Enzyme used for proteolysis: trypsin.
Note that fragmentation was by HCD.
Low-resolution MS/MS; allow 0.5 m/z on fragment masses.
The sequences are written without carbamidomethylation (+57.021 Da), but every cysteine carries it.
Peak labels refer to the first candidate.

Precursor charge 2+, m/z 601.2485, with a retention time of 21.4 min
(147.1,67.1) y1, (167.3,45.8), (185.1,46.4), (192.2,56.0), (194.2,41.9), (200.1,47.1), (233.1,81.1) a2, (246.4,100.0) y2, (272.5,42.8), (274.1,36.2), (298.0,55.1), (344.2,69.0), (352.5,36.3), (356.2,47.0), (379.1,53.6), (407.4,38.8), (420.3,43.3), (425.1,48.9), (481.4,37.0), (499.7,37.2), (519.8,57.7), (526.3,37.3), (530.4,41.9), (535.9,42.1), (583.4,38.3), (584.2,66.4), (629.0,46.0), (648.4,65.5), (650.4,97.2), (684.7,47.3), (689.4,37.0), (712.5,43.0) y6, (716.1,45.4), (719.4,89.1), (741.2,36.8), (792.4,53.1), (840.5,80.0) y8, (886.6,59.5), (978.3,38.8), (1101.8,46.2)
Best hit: EMTGAGM[Oxidation]M[Oxidation]DVK [0.90]
Modifications: oxidation on M7 and oxidation on M8
Explained intensity: 18%
Cleavages seen: 4 of 10
Organism: Deinococcus radiodurans
Residues whose order the peaks leave open: E1-T3, G4-A5, G6-D9